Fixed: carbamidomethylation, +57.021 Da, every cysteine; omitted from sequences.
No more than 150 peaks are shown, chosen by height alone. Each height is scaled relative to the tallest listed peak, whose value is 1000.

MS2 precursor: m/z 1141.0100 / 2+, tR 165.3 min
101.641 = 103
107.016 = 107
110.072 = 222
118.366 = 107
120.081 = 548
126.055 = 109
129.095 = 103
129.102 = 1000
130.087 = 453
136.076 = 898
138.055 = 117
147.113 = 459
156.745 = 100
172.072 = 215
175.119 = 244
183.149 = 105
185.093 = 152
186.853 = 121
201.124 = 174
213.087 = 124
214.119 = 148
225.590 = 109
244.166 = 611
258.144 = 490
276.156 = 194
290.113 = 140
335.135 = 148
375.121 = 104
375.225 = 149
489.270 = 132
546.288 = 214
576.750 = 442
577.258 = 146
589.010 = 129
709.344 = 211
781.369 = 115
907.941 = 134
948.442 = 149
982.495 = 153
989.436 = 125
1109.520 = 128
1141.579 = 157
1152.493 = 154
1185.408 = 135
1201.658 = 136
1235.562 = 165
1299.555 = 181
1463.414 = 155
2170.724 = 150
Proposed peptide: M(ox)NCDRVFNVFCLYGNVEK (confidence 0.90)
Mods: oxidation on M1
Monoisotopic mass: 2280.0126 Da
Mass error: -3.1 ppm
Explained intensity: 55%
Source protein: Heterogeneous nuclear ribonucleoprotein L (HNRNPL, P14866)
Species: Homo sapiens
Stretches of unproven order: M1-V9, C11-Y13
Peaks accounted for: imm F 120.08, y1-18 129.10, y1-17 130.09, imm Y 136.08, y1 147.11, internal-GN 172.07, internal-NV 214.12, y2-18 258.14, y2 276.16, internal-YGN 335.14, y3 375.23, y4 489.27, y5 546.29, b9^2+ 576.75, b9 1152.49, b10-64 1235.56, b10 1299.56

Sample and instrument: This sample is of Homo sapiens origin. Experimental condition: material: fibroblast cells; treatment: interleukin 1-beta; extract: nuclear protein fraction; method: data-dependent LC-MS/MS, Q Exactive, label-free. The digestion used trypsin. Ions fragmented via HCD.